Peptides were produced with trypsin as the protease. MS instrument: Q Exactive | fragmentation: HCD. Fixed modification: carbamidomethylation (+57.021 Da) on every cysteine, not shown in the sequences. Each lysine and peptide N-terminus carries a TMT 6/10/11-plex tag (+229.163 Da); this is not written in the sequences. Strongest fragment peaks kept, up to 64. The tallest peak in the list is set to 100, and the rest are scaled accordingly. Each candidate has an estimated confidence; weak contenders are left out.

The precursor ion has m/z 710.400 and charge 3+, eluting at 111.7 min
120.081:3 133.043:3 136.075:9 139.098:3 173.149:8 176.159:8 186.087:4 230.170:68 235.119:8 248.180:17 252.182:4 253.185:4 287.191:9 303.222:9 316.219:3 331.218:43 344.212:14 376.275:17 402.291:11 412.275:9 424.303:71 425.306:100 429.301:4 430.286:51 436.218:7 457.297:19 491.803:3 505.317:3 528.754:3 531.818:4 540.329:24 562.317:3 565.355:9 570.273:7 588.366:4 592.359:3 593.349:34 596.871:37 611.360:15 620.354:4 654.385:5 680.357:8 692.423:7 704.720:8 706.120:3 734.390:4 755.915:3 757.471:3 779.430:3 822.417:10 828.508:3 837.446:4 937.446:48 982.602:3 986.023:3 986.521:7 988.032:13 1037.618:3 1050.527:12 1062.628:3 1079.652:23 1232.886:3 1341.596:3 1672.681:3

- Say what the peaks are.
  376.275,y1
505.317,y2
982.602,y6
491.803,y6++
1079.652,y7
540.329,y7++
596.871,y8++
654.385,y9++
344.212,b1
457.297,b2
620.354,b3
822.417,b5
937.446,b6
1050.527,b7
757.471,y4-NH3
828.508,y5-NH3
1062.628,y7-NH3
531.818,y7-NH3++
316.219,a1
429.301,a2
592.359,a3
704.720,parent-NH3+++
136.075,Y immonium
230.170,intact tag

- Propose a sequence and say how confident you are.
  {"NLYSDDIPHALREK": "99%"}

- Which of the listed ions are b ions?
  b1, b2, b3, b5, b6 and b7.